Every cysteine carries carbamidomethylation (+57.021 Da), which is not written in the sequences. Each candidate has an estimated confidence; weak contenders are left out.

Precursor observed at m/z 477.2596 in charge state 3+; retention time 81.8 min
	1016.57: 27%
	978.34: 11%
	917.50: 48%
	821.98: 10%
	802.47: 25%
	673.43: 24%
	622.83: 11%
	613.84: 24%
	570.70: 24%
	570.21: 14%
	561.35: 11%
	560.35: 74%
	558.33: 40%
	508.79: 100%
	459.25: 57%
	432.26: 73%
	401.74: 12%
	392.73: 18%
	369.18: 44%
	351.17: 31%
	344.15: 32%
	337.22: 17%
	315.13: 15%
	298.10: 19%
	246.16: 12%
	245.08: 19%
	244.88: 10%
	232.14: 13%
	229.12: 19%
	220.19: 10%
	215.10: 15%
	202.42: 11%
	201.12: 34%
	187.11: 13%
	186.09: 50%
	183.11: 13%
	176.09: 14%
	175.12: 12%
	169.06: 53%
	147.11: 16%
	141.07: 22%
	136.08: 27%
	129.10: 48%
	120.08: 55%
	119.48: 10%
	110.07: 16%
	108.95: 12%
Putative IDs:
- ANEVVDEIKSLGR (99%)
Elemental formula: C60H104N18O22
Explained intensity: 68%
Bonds covered: 10 of 12
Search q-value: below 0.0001
Protein match: 3-oxoacyl-[acyl-carrier-protein] reductase (BATR1942_05750, A0ABN3Z7Z1)
Position in protein: 42-54
Species: Bacillus atrophaeus
Precursor neutral mass: 1428.757 Da
Labelled peaks:
175.12	y1 +R
232.14	y2 +G
432.26	y4 +SL
560.35	y5 +K
673.43	y6 +I
337.22	y6²⁺
802.47	y7 +E
401.74	y7²⁺
917.50	y8 +D
459.25	y8²⁺
1016.57	y9 +V
508.79	y9²⁺
558.33	y10²⁺ +V
622.83	y11²⁺ +E
186.09	b2 +AN
315.13	b3 +E
392.73	y7-H2O²⁺
613.84	y11-H2O²⁺
169.06	b2-NH3
298.10	b3-NH3
183.11	int(SL-H2O)
187.11	int(VD-CO)
201.12	int(SL)
215.10	int(VD)
229.12	int(EV)
245.08	int(DE)
344.15	int(VDE)

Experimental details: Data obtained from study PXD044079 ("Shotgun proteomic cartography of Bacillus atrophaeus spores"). The sample was prepared from Bacillus atrophaeus ATCC 9372. Recorded for this sample: strain: ATCC 9372; material: spores; extract: SDS-PAGE single band, trypsin digest. Protease: trypsin. MS/MS acquired on Q Exactive HF.